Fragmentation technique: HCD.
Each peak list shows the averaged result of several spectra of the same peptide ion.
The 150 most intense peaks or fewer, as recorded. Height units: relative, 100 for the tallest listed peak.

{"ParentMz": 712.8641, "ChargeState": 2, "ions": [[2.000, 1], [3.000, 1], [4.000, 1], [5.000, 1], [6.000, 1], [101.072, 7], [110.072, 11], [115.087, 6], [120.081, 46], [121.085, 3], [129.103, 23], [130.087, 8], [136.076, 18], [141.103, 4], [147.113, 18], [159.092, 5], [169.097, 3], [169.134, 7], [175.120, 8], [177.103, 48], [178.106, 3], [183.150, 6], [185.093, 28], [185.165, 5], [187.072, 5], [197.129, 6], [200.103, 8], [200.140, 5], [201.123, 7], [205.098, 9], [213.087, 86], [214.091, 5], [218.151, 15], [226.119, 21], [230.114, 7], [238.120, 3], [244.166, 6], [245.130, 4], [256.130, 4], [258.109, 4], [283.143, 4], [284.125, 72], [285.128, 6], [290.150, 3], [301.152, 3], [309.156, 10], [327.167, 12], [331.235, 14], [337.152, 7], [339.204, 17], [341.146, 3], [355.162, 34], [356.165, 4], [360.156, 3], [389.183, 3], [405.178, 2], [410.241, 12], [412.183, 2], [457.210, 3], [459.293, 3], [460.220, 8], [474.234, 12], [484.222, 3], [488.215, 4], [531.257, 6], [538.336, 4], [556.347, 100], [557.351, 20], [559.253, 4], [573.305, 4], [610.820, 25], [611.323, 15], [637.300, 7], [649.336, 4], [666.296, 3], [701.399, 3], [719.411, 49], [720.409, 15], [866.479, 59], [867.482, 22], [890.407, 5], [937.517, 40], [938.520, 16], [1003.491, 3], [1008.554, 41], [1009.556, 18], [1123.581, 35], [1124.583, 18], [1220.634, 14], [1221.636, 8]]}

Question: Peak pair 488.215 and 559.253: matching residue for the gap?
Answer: The spacing comes out at 71.038. That corresponds to alanine (A), residue mass 71.037.

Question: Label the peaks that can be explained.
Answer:
147.113,y1 +K
218.151,y2 +A
331.235,y3 +L
459.293,y4 +Q
556.347,y5 +P
719.411,y6 +Y
866.479,y7 +F
937.517,y8 +A
1008.554,y9 +A
1123.581,y10 +D
1220.634,y11 +P
610.820,y11++
205.098,b2 +GF
488.215,b5 +PDA
559.253,b6 +A
129.103,y1-H2O
130.087,y1-NH3
200.140,y2-H2O
201.123,y2-NH3
177.103,a2
460.220,a5
531.257,a6
185.093,int PD-CO
187.072,int DA
213.087,int PD
226.119,int PQ
245.130,int FP
258.109,int DAA
284.125,int PDA
290.150,int AAF
339.204,int PQL
355.162,int PDAA
360.156,int FPD
389.183,int YPQ
405.178,int DAAF
410.241,int PQLA
101.072,Imm-Q
120.081,Imm-F
136.076,Imm-Y
121.085,Imm-F M+1
178.106,a2 M+1
214.091,int PD M+1
285.128,int PDA M+1
356.165,int PDAA M+1
557.351,y5 M+1
611.323,y11++ M+1
720.409,y6 M+1
867.482,y7 M+1
938.520,y8 M+1
1009.556,y9 M+1
1124.583,y10 M+1
1221.636,y11 M+1

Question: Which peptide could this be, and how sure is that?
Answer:
* GFPDAAFYPQLAK, near certain

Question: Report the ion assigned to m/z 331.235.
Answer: The identity of the m/z 331.235 peak is y3: the last 3 residues (LAK), charge 1+.

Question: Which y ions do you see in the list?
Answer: y1, y2, y3, y4, y5, y6, y7, y8, y9, y10 and y11.

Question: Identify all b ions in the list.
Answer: b2, b5 and b6.